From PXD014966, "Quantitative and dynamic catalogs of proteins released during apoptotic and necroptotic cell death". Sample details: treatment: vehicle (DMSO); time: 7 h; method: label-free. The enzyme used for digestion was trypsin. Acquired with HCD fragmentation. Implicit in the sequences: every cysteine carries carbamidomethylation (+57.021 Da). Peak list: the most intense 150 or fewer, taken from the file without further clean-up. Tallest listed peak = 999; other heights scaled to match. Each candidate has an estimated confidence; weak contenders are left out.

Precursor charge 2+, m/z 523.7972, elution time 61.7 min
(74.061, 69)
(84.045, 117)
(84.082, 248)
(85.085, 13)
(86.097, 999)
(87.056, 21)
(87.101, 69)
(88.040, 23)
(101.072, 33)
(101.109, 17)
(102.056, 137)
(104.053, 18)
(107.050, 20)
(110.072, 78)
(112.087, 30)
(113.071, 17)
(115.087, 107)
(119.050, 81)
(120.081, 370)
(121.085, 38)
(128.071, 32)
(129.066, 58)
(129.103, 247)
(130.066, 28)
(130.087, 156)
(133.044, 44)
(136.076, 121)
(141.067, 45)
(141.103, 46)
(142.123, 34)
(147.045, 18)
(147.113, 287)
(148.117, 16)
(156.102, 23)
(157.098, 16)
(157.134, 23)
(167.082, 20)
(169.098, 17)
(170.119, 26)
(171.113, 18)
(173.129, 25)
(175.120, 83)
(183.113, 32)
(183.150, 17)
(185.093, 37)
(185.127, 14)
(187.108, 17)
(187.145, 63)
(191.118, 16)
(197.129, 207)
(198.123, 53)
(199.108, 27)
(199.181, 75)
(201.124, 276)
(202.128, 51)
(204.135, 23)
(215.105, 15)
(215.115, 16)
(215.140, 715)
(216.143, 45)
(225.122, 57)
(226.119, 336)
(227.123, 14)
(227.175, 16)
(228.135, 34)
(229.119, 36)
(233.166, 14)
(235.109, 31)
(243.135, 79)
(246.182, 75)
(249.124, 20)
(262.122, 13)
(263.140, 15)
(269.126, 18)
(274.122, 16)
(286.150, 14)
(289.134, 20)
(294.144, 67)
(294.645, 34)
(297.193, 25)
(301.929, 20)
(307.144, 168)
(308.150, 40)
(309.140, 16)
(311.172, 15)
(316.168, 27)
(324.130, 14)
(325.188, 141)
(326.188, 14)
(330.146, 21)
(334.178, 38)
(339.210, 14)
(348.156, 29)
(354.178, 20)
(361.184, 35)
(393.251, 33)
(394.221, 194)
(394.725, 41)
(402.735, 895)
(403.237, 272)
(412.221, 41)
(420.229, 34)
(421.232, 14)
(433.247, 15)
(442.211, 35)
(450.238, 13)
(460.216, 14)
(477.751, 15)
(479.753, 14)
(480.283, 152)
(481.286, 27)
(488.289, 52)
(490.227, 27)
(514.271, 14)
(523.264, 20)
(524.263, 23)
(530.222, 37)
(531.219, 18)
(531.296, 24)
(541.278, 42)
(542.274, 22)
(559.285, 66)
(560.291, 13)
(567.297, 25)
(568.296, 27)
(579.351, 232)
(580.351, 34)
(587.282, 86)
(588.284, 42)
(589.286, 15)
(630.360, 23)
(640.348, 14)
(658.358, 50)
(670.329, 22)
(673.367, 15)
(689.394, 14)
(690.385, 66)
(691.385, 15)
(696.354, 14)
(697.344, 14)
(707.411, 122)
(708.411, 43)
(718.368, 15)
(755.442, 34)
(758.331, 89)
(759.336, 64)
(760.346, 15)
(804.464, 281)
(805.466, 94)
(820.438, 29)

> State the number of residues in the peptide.
Peptide length = 9 residues.

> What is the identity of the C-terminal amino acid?
Lysine, K.

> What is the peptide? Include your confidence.
ELPQVSFVK (secure, 99%)

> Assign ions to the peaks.
imm E-H2O 84.045; imm K-NH3 84.082; imm K-NH3 iso1 85.085; imm L/I 86.097; imm L/I iso1 87.101; imm Q 101.072; imm K 101.109; a1+ 102.056; imm F 120.081; imm F iso1 121.085; y1-H2O+ 129.103; y1-NH3+ 130.087; y1+ 147.113; y1+ iso1 148.117; int VS-H2O 169.098; int VS 187.108; int PQ-CO 198.123; a2+ 215.140; a2+ iso1 216.143; b2-H2O+ 225.122; int PQ 226.119; int PQ iso1 227.123; int QV 228.135; int SF 235.109; b2+ 243.135; y2+ 246.182; int VSF-H2O 316.168; int PQV 325.188; int PQV iso1 326.188; int VSF 334.178; y3+ 393.251; y7-NH3++ 394.221; y7-NH3++ iso1 394.725; y7++ 402.735; y7++ iso1 403.237; int PQVS 412.221; int VSFV 433.247; b4-H2O+ 450.238; y4+ 480.283; y4+ iso1 481.286; int PQVSF 559.285; int PQVSF iso1 560.291; y5+ 579.351; y5+ iso1 580.351; int PQVSFV 658.358; y6-H2O+ 689.394; y6-NH3+ 690.385; y6-NH3+ iso1 691.385; y6+ 707.411; y6+ iso1 708.411; y7+ 804.464; y7+ iso1 805.466

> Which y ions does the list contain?
y1, y2, y3, y4, y5, y6 and y7.

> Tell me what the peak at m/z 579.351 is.
What appears at m/z 579.351 is y5+, namely the last 5 residues (VSFVK), charge 1+.

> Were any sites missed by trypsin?
No missed cleavages.

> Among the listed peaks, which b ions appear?
b2.